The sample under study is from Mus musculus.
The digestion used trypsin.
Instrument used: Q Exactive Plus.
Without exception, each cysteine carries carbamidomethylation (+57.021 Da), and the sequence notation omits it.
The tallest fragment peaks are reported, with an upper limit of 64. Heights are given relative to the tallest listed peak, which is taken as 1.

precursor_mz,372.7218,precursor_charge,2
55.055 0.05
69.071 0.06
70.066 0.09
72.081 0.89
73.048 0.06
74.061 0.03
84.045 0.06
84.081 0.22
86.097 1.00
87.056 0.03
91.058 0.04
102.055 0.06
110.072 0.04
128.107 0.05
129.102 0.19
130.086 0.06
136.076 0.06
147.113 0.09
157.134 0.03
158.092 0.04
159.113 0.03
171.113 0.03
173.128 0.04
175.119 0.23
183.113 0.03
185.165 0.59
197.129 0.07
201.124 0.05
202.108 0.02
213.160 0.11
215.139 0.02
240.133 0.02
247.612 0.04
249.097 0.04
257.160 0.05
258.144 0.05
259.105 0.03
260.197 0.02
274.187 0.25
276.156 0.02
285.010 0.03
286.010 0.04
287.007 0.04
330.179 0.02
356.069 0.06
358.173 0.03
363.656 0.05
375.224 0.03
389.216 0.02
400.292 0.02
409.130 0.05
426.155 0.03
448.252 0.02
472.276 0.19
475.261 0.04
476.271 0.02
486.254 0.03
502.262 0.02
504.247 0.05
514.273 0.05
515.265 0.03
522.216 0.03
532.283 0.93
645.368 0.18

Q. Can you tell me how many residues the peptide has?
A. 7 residues long.

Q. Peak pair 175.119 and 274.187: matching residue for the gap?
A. Delta = 99.068; match: valine (V) (residue mass 99.068).

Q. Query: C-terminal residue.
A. The residue is arginine (R).

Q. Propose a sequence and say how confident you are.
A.
#1 VLGSNVR (prob. 0.99)

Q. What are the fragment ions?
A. y1 = 175.119, y2 = 274.187, y4 = 475.261, y5 = 532.283, y6 = 645.368, b2 = 213.160, y1-NH3 = 158.092, y2-NH3 = 257.160, y5-H2O = 514.273, a2 = 185.165, LG internal = 171.113, LGS-H2O internal = 240.133, LGS internal = 258.144, GSN internal = 259.105, GSNV internal = 358.173, immonium V = 72.081, immonium L/I = 86.097, immonium N = 87.056